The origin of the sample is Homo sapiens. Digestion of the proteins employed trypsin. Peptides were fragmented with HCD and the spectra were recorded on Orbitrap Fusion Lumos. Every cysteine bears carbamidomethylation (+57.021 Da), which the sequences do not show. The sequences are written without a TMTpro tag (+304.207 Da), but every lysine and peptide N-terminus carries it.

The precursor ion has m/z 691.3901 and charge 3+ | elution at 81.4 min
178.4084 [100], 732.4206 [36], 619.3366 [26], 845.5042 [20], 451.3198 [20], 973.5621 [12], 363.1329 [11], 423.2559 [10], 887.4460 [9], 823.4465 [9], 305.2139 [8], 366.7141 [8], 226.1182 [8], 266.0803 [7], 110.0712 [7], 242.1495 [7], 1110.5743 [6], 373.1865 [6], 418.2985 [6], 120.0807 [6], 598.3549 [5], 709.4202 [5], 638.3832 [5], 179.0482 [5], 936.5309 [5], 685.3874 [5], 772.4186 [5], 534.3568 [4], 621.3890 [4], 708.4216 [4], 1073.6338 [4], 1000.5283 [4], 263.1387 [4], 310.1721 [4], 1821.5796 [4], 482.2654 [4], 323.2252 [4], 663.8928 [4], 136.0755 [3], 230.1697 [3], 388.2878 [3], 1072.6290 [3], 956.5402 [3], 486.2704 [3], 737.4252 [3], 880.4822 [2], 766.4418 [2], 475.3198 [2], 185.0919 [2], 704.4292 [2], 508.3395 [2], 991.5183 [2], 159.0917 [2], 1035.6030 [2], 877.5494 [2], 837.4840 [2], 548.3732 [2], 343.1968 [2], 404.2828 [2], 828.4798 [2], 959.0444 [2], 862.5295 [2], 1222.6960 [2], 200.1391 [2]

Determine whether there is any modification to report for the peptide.
Yes. To be listed: oxidation on M12.

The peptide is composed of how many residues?
Residue count: 13.

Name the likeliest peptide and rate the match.
ANELLQVIDSSM[Oxidation]K, secure

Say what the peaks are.
305.2139 → tag ion
343.1968 → y3++
451.3198 → y1
534.3568 → y2-CH4SO
598.3549 → y2
619.3366 → b3
621.3890 → y3-CH4SO
685.3874 → y3
704.4292 → a4
708.4216 → y4-CH4SO
732.4206 → b4
772.4186 → y4
823.4465 → y5-CH4SO
828.4798 → b5-NH3
845.5042 → b5
887.4460 → y5
936.5309 → y6-CH4SO
956.5402 → b6-NH3
973.5621 → b6
1000.5283 → y6
1035.6030 → y7-CH4SO
1072.6290 → b7

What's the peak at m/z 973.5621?
The annotation at m/z 973.5621 is b6, which stands for the first 6 residues (ANELLQ), charge 1+.

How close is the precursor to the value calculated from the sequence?
The mass error is +0.2 ppm, as the calculated m/z is 691.3900.